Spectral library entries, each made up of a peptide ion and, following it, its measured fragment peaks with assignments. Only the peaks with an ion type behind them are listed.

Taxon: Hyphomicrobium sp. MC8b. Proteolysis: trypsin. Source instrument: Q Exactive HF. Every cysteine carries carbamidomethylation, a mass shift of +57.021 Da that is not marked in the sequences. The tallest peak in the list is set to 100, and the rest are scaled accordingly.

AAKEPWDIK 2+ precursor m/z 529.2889
84.045 3 E-18 immonium
84.081 28 K-17 immonium
86.097 16 L/I immonium
115.087 15 a2
129.102 100 y1-18
130.086 17 y1-17
143.082 6 b2
147.113 27 y1
159.092 5 W immonium
200.140 6 AK internal
240.134 7 b5-18^2+
260.197 29 y2
271.175 5 b3
284.140 6 PW internal
302.114 7 WD internal
375.224 8 y3
382.209 3 b4-18
399.167 36 PWD internal
400.220 14 b4
512.250 5 PWDI internal
561.304 5 y4
658.353 25 y5
769.388 7 y6-18
787.394 7 y6
Probability: 0.99

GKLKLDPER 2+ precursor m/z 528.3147
84.081 27 K-17 immonium
86.097 9 L/I immonium
169.097 6 b2-17
175.119 29 y1
186.124 29 b2
227.103 2 PE internal
242.187 7 KL internal
281.197 18 b3-18
299.208 13 b3
379.216 2 y6^2+
383.205 2 y3-18
384.190 7 y3-17
401.214 100 y3
516.242 5 y4
629.325 15 y5
655.411 3 b6
757.419 17 y6
870.502 10 y7
Probability: 0.99